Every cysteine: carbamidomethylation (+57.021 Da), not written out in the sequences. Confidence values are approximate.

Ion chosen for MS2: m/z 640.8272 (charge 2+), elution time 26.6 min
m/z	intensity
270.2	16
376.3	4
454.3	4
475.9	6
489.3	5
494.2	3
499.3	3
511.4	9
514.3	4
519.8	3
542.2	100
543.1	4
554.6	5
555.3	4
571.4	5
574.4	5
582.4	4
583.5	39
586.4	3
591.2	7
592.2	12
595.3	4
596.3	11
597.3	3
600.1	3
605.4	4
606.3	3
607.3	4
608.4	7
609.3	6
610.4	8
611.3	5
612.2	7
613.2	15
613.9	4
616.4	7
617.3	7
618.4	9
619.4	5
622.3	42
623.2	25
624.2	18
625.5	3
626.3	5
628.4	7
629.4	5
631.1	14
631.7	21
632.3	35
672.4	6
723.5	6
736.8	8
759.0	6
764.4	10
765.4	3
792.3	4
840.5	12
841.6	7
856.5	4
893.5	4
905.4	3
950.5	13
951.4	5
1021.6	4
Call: DGSAGEFKLTAGK
ID confidence: near certain, 99%
Mods: none; Chemical formula: C55H89N15O20; Error: -0.8 ppm; Matched intensity: 20%; Cleavages seen: 7 of 12; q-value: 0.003; Protein match: Calreticulin (Q9STD3); Residues: 43-55; Taxon: Chlamydomonas reinhardtii; Neutral mass: 1279.640 Da; Order not shown by the fragments: G2-S3, F7-K8, T10-K13
Peak annotations: 376.3 -> y4; 489.3 -> y5; 499.3 -> b6-H2O; 511.4 -> y10 2+; 583.5 -> y12 2+; 631.7 -> parent-H2O 2+; 764.4 -> y7; 765.4 -> y7 isotope; 792.3 -> b8; 893.5 -> y8; 905.4 -> b9; 950.5 -> y9; 951.4 -> y9 isotope; 1021.6 -> y10

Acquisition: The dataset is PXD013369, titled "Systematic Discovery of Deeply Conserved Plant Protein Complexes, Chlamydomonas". organism=Chlamydomonas reinhardtii. Co-fractionation mass spectrometry (CF-MS) of Chlamydomonas reinhardtii native protein extracts, used to find conserved plant protein complexes. Whole-organism extract of strain UTEX 90 was separated by size exclusion and by ion exchange chromatography. An attempted nuclear extract of the cell-wall-less strain UTEX 2337 was separated by size exclusion. Each fraction was analysed by LC-MS/MS. Sample details: run type: fraction series; material: whole cells; fraction: 50. For digestion, trypsin was used. The data were collected using CID fragmentation. The fragment scans are low resolution (about ±0.5 m/z).